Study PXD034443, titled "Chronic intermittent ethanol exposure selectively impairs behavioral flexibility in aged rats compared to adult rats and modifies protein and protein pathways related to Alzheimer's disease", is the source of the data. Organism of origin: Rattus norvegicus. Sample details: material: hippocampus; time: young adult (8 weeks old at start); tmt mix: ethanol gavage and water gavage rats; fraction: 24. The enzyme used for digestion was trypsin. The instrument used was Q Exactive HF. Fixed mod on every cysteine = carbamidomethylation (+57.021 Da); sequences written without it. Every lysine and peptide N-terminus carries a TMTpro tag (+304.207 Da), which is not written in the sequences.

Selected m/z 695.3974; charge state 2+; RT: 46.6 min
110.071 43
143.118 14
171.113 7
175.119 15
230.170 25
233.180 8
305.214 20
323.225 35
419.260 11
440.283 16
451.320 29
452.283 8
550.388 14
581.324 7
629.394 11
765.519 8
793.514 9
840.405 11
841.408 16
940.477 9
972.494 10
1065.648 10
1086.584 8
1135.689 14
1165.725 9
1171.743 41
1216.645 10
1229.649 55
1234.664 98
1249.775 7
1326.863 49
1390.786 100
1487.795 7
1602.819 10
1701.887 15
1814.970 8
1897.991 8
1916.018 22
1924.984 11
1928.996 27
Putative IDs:
1. FESGDVK - 90%
Modifications: only the fixed ones | Molecular formula: C50[13C]14H102N10[15N]4O19 | Mass error: +0.4 ppm | Intensity explained: 11% | Bonds covered: 4 of 6 | Organism: Rattus norvegicus | Precursor neutral mass: 1388.780 Da | Order not shown by the fragments: S3-D5
Peak labels:
110.071 43 ?
143.118 14 ?
171.113 7 ?
175.119 15 ?
230.170 25 ?
233.180 8 ?
305.214 20 tag ion
323.225 35 ?
419.260 11 ?
440.283 16 ?
451.320 29 y1
452.283 8 b1
550.388 14 y2
581.324 7 b2
629.394 11 ?
765.519 8 ?
793.514 9 ?
840.405 11 b5
841.408 16 ?
940.477 9 ?
972.494 10 ?
1065.648 10 ?
1086.584 8 ?
1135.689 14 ?
1165.725 9 ?
1171.743 41 ?
1216.645 10 ?
1229.649 55 ?
1234.664 98 ?
1249.775 7 ?
1326.863 49 ?
1390.786 100 ?
1487.795 7 ?
1602.819 10 ?
1701.887 15 ?
1814.970 8 ?
1897.991 8 ?
1916.018 22 ?
1924.984 11 ?
1928.996 27 ?